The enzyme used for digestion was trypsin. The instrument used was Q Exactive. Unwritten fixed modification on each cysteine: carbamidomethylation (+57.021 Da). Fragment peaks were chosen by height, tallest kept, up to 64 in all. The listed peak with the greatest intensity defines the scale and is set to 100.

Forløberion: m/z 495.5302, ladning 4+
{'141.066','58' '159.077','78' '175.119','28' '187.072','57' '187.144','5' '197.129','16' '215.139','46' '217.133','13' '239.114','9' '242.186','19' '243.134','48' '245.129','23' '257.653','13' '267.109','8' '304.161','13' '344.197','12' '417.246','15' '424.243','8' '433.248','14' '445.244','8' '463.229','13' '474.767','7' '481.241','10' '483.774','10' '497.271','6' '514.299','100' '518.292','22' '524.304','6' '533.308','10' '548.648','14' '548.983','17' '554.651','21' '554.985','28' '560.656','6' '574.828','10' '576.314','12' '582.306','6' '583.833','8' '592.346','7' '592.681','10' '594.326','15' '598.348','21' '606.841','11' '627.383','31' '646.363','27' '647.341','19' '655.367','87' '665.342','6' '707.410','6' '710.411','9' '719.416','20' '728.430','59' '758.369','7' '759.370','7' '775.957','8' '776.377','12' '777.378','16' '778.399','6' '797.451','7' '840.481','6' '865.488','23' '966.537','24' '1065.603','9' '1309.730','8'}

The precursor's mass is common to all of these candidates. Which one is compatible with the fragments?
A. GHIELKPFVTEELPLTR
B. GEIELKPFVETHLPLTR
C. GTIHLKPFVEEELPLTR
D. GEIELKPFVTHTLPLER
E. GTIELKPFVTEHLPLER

D, peptide GEIELKPFVTHTLPLER.

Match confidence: near certain, 99%
Peak assignments:
175.119,y1
304.161,y2
417.246,y3
514.299,y4
257.653,y4++
627.383,y5
728.430,y6
865.488,y7
433.248,y7++
966.537,y8
483.774,y8++
1065.603,y9
533.308,y9++
606.841,y10++
1309.730,y11
655.367,y11++
719.416,y12++
775.957,y13++
840.481,y14++
560.656,y14+++
598.348,y15+++
187.072,b2
497.271,y4-NH3
424.243,y7-H2O++
474.767,y8-H2O++
524.304,y9-H2O++
646.363,y11-H2O++
159.077,a2
187.144,internal-TL-CO
197.129,internal-TL-H2O
215.139,internal-TL
217.133,internal-PF-CO
239.114,internal-TH
242.186,internal-LK
243.134,internal-EI
245.129,internal-PF
344.197,internal-PFV
445.244,internal-PFVT
582.306,internal-PFVTH